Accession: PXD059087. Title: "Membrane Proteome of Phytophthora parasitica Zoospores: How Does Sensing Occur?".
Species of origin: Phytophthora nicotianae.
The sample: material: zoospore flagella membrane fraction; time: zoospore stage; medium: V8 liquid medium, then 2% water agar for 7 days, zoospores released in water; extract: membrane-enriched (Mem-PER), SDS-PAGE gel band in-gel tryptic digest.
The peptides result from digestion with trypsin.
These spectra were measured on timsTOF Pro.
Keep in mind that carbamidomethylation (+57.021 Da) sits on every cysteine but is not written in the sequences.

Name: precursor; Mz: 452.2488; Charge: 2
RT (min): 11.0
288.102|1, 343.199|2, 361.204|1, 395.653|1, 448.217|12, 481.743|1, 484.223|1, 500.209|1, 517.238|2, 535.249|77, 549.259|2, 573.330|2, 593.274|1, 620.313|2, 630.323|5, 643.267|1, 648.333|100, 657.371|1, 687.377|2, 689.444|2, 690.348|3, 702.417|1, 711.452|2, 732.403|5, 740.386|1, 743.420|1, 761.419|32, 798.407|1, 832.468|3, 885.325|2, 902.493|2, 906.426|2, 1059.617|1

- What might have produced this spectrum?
  AAILSSADR 99%

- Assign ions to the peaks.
  y4 at 448.22, y5-H2O at 517.24, y5 at 535.25, y6-H2O at 630.32, y6 at 648.33, y7 at 761.42